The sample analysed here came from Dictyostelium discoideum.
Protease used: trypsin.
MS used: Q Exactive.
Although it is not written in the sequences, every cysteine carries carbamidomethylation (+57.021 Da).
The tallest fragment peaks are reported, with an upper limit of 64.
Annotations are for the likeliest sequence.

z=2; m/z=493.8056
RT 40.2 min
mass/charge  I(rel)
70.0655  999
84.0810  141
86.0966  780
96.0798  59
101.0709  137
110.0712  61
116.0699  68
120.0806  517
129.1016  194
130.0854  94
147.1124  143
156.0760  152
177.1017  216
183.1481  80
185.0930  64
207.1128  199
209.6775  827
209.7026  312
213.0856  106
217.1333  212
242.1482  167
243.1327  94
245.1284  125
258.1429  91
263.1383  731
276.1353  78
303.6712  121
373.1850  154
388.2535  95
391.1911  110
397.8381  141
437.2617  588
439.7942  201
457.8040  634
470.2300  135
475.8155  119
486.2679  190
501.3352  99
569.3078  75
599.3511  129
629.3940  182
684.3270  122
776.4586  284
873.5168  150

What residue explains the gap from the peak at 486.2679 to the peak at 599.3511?
The two peaks differ by 113.0832; this matches leucine or isoleucine (L/I), residue mass 113.0841.

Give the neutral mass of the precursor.
985.597 Da; that is (m/z − 1.00728) times 2.

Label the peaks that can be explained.
| m/z | ion |
|---|---|
| 147.1124 | y1 +K |
| 388.2535 | y3 +IQ |
| 501.3352 | y4 +L |
| 629.3940 | y5 +Q |
| 776.4586 | y6 +F |
| 873.5168 | y7 +P |
| 437.2617 | y7^2 |
| 486.2679 | b4 |
| 599.3511 | b5 +L |
| 129.1016 | y1-H2O |
| 130.0854 | y1-NH3 |
| 258.1429 | y2-NH3 |
| 183.1481 | a2 |
| 217.1333 | PF-CO internal |
| 242.1482 | QL internal |
| 245.1284 | PF internal |
| 373.1850 | PFQ internal |
| 70.0655 | P immonium |
| 84.0810 | K-NH3 immonium |
| 86.0966 | L/I immonium |
| 101.0709 | Q immonium |
| 120.0806 | F immonium |

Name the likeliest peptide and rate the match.
  IPFQLIQK (0.99)

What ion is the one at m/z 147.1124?
You are looking at y1 at m/z 147.1124, which corresponds to the last residue (K), charge 1+.

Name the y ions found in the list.
y1, y3, y4, y5, y6 and y7.

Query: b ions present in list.
b4 and b5.

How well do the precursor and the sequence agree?
Theoretical m/z 493.8053; mass error +0.6 ppm.